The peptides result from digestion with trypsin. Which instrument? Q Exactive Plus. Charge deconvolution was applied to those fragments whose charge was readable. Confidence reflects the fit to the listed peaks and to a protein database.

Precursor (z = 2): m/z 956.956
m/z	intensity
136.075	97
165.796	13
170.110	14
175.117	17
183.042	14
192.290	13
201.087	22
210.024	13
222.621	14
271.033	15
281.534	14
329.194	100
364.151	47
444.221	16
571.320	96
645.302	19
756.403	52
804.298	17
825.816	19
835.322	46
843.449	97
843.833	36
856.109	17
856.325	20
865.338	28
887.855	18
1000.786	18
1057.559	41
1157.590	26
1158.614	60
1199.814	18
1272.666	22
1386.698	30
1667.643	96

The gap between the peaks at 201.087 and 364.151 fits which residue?
The separation is 163.064, consistent with tyrosine (Y) at residue mass 163.063.

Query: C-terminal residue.
Arginine (R)

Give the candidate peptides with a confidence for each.
1. AEYYNNTTLSGQPEAVR (99%)

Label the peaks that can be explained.
136.08 [Y immonium], 571.32 [y5], 1158.61 [y11], 756.40 [y7], 364.15 [b3], 1057.56 [y10], 1386.70 [y13], 1272.67 [y12], 201.09 [b2], 175.12 [y1]

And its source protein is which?
Candidate beta-xylosidase Glycoside hydrolase family 3 (Fjoh_3883, A5FD26), residues 470 to 486.

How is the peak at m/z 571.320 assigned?
m/z 571.320: y5, the last 5 residues (PEAVR), charge 1+.

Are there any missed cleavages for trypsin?
No site was missed.

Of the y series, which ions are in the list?
y1, y5, y7, y10, y11, y12 and y13.